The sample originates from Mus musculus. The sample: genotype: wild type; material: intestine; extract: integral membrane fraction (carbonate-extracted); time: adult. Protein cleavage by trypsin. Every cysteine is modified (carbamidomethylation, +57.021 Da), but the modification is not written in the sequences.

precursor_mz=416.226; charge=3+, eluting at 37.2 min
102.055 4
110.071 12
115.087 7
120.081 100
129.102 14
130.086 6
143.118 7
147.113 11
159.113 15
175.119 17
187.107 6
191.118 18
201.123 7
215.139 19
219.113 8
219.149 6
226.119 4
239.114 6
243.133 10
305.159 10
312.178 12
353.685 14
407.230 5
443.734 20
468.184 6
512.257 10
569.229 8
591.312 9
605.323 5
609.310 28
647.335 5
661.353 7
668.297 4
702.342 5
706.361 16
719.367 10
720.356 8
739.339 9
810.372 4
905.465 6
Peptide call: LEVSVNSDQKK
Confidence: 0.90
Modified residues: none
Elemental formula: C52H91N15O20
Calculated mass: 1245.6565 Da
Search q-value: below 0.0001
Source protein: Integrin alpha-V (Itgav, P43406)
Residues: 636-646
Organism: Mus musculus
Stretches of unproven order: L1-E2, S4-V5, S7-K10
Assigned peaks:
* 147.113 = y1
* 605.323 = y5
* 719.367 = y6
* 905.465 = y8
* 243.133 = b2
* 129.102 = y1-H2O
* 130.086 = y1-NH3
* 702.342 = y6-NH3
* 215.139 = a2
* 102.055 = imm(E)